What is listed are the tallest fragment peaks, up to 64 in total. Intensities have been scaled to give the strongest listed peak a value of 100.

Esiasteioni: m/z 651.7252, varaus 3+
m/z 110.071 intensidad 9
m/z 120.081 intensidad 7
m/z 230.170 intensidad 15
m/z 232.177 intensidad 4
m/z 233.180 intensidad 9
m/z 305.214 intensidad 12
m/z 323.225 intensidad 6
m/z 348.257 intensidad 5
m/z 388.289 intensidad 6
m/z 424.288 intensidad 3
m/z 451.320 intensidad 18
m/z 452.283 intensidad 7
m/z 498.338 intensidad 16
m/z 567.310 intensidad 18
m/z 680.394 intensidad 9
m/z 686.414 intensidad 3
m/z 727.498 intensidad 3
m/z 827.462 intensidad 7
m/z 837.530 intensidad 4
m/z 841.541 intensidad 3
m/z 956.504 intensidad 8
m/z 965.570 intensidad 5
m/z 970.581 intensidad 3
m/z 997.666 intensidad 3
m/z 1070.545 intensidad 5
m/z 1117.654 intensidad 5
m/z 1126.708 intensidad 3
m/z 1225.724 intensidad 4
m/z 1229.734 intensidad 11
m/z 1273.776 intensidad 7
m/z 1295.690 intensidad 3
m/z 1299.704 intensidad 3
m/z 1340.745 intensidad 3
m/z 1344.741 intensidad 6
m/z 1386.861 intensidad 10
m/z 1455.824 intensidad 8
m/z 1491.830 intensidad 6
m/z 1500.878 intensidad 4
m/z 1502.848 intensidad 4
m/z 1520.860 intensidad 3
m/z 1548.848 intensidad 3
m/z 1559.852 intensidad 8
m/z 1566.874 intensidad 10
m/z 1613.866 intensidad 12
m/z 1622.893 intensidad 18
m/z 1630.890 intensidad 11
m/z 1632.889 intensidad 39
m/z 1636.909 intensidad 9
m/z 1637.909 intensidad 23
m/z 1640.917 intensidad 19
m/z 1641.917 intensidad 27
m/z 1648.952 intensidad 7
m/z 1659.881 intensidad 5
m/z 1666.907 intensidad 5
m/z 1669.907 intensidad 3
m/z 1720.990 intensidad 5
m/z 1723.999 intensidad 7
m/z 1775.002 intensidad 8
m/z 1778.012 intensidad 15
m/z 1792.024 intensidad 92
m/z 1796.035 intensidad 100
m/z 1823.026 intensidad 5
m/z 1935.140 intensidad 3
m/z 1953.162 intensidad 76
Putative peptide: (+304.21)-FDLFENK(+304.21)K(+304.21)
Confidence: fairly high, 90%
Modified residues: a TMTpro tag on the N-terminus, a TMTpro tag on K7 and a TMTpro tag on K8
Theoretical neutral mass: 1952.1553 Da
Matched intensity: 25%
Bonds covered: 7 of 7
Observed mass: 1952.154 Da
Cleavage: one end was not made by the enzyme
Order not shown by the fragments: none
Annotation: F immonium at 120.081, whole tag at 305.214, a1 at 424.288, y1 at 451.320, b1 at 452.283, b2 at 567.310, b3 at 680.394, b4 at 827.462, b5 at 956.504, y3 at 997.666, b6 at 1070.545, y4 at 1126.708, y5 at 1273.776, y6 at 1386.861, b7 at 1502.848, precursor at 1953.162

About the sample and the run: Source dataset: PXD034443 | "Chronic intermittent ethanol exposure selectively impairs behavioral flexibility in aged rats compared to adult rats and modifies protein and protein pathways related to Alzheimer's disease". In terms of species, the sample is from Rattus norvegicus. Conditions of this sample: material: hippocampus; time: aged (70 weeks old at start); tmt mix: ethanol gavage and water gavage rats; fraction: 5. Proteolysis: trypsin. Instrument for these spectra: Q Exactive HF.